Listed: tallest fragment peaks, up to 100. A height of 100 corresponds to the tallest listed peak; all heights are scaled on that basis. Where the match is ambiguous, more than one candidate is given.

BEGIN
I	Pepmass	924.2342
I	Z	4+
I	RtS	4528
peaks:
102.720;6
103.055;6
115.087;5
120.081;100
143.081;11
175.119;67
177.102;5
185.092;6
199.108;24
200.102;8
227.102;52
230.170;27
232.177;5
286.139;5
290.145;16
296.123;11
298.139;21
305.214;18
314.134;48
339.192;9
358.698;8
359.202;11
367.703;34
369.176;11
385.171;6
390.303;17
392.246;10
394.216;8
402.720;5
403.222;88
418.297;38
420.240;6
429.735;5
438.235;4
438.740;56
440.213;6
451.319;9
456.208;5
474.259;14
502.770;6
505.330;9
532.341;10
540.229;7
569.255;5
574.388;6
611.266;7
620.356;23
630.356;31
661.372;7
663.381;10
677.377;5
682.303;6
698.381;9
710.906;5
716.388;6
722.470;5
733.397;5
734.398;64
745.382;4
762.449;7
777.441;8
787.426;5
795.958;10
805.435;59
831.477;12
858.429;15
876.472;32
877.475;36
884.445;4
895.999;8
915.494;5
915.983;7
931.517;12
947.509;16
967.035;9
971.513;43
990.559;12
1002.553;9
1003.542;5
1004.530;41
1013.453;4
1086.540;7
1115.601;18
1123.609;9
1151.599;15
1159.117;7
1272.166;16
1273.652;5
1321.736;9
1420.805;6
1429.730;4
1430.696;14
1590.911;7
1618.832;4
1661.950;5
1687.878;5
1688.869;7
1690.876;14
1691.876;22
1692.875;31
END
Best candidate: [TMTpro]-SIDGGAAAGFPESPEAAAEAGLVSGK[TMTpro]DNIIDR (confidence 99%)
Modifications: a TMTpro tag on the N-terminus and a TMTpro tag on K26
Elemental formula: C147[13C]14H259N39[15N]4O55
Calculated monoisotopic mass: 3692.9143 Da
Error: -1.8 ppm
Share of listed intensity explained: 57%
Bonds covered: 24 of 31
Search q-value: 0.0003
Precursor neutral mass: 3692.908 Da
Order not fixed by the main ion series: P11-E12, P14-E15, G21-L22, S24-K26, N28-I30
What each peak is: 120.08 [F immonium], 175.12 [y1], 734.40 [b5], 805.44 [b6], 227.10 [int PE], 314.13 [int PES], 1004.53 [b9], 876.47 [b7], 630.36 [y5], 199.11 [int PE-CO], 620.36 [b3], 298.14 [int PEA], 305.21 [whole tag], 1115.60 [y19^2], 1272.17 [y22^2], 290.15 [y2], 947.51 [b8], 1151.60 [b10], 931.52 [y15^2], 831.48 [y13^2], 369.18 [int PEAA], 296.12 [int PES-H2O], 143.08 [int AA], 392.25 [b1], 795.96 [y12^2], 1321.74 [y9], 1002.55 [y17^2], 967.04 [y16^2], 505.33 [b2], 1123.61 [a10], 200.10 [int GAA], 896.00 [y14^2], 777.44 [a6], 1159.12 [y20^2], 540.23 [int PESPE], 661.37 [y9^2], 611.27 [int PESPEA], 1590.91 [y12], 385.17 [int SPEA], 185.09 [int SP], 716.39 [b5-H2O], 1420.81 [y10], 440.21 [int PEAAA], 677.38 [b4], 1661.95 [y13], 787.43 [b6-H2O], 115.09 [int AA-CO], 710.91 [y10^2], 286.14 [int IDG], 569.26 [int PEAAAE], 745.38 [y6]

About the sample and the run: Species: Arabidopsis thaliana. Sample details: material: seedlings; medium: MS solid medium. Digestion was done with trypsin. Instrument: Q Exactive HF, HCD.